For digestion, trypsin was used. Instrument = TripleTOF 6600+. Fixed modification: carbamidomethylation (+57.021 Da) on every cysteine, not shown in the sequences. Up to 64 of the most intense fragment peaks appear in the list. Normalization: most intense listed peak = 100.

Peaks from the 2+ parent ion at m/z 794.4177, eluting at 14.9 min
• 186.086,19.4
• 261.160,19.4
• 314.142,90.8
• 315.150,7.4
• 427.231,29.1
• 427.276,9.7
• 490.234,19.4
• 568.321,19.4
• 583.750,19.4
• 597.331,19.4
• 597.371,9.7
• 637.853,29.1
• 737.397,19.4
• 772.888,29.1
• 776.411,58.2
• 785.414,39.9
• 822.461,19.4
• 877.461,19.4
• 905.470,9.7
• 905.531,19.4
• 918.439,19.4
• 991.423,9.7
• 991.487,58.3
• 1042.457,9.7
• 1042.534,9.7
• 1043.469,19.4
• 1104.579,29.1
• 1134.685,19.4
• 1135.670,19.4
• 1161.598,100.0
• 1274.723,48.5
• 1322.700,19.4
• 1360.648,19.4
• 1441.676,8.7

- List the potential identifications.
  NAQLGLNTACIEKR
Chance of being right: 99%

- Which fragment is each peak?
  776.411: y6; 877.461: y7; 991.487: y8; 1104.579: y9; 1161.598: y10; 637.853: y11 2+; 737.397: y13 2+; 186.086: b2; 314.142: b3; 427.231: b4; 597.331: b6; 785.414: precursor-H2O 2+

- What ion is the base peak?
  The identity of the m/z 1161.598 peak is y10: the last 10 residues (GLNTACIEKR), charge 1+.

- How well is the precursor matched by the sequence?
  The calculated m/z equals 794.4172; accordingly, the error equals +0.6 ppm.

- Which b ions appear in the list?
  b2, b3, b4 and b6.

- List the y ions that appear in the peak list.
  y6, y7, y8, y9, y10, y11 and y13.